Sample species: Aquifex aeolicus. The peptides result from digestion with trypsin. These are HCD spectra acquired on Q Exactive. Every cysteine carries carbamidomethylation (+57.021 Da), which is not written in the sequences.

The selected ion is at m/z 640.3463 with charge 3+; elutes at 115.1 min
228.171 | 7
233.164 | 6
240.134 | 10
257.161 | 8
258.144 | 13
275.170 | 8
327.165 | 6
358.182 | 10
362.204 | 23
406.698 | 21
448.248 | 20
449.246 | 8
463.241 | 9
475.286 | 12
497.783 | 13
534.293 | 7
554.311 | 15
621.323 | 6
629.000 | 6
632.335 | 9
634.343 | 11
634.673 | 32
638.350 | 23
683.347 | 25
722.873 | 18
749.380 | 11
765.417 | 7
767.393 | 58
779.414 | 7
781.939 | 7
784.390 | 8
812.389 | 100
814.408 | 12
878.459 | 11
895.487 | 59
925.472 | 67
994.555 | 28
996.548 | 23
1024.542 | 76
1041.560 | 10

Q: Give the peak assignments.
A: y2 = 275.17, y3 = 362.20, y4 = 475.29, y5 = 638.35, y6 = 767.39, y7 = 895.49, y7²⁺ = 448.25, y8 = 994.56, y8²⁺ = 497.78, b3 = 358.18, b6 = 683.35, b7 = 812.39, b7²⁺ = 406.70, b8 = 925.47, b8²⁺ = 463.24, b9 = 1024.54, b12²⁺ = 722.87, b13²⁺ = 779.41, y2-H2O = 257.16, y2-NH3 = 258.14, y5-NH3 = 621.32, y6-H2O = 749.38, y7-NH3 = 878.46, b11-H2O²⁺ = 632.34, a7 = 784.39, a9 = 996.55, precursor-H2O³⁺ = 634.34, precursor-NH3³⁺ = 634.67, internal VK = 228.17, internal KEYL = 534.29

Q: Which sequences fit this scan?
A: {"SNRPVEEIVKEYLSQK": "99%"}